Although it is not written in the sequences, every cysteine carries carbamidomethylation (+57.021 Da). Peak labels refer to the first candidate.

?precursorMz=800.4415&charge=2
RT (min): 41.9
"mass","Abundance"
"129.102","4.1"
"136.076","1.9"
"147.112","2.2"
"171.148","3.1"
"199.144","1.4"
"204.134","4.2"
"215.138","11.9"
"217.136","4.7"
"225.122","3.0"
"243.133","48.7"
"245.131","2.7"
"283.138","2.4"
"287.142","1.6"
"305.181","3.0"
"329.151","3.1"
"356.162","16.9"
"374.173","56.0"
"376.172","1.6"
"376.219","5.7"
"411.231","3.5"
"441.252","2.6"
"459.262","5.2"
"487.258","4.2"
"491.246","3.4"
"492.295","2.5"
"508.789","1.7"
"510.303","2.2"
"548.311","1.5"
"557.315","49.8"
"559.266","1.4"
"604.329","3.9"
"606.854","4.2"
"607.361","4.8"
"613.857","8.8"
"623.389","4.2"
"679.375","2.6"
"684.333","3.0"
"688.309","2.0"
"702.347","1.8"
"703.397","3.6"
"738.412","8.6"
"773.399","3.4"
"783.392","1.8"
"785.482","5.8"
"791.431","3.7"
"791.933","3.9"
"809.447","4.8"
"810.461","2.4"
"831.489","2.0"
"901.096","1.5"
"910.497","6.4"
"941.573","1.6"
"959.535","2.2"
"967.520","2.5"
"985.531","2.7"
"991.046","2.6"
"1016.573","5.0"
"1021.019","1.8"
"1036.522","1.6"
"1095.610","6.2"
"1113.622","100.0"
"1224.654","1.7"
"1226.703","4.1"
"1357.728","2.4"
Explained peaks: 129.102 = y1-H2O; 147.112 = y1; 204.134 = y2; 215.138 = a2; 217.136 = internal-LM-CO; 225.122 = b2-H2O; 243.133 = b2; 245.131 = internal-LM; 283.138 = internal-PGGA; 305.181 = y3; 356.162 = b3-H2O; 374.173 = b3; 376.219 = y4; 411.231 = internal-PGGAK; 459.262 = a4; 487.258 = b4; 491.246 = y5; 508.789 = y11 2+; 510.303 = internal-PGGAKV; 548.311 = y12-H2O 2+; 557.315 = y12 2+; 604.329 = y6; 613.857 = y13 2+; 679.375 = y14 2+; 703.397 = y7; 791.431 = parent-H2O 2+; 791.933 = parent-NH3 2+; 831.489 = y8; 1016.573 = y11; 1095.610 = y12-H2O; 1113.622 = y12; 1224.654 = b12; 1226.703 = y13
Best candidate: ELMIPGGAKVIDATGK, 0.99
Modified residues: none
Elemental formula: C70H122N18O22S
Theoretical neutral mass: 1598.8702 Da
Bonds covered: 12 of 15
Taxon: Homo sapiens
Order not shown by the fragments: E1-L2, G6-A8

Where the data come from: The material is from Homo sapiens. Enzyme: trypsin. The fragmentation method was HCD.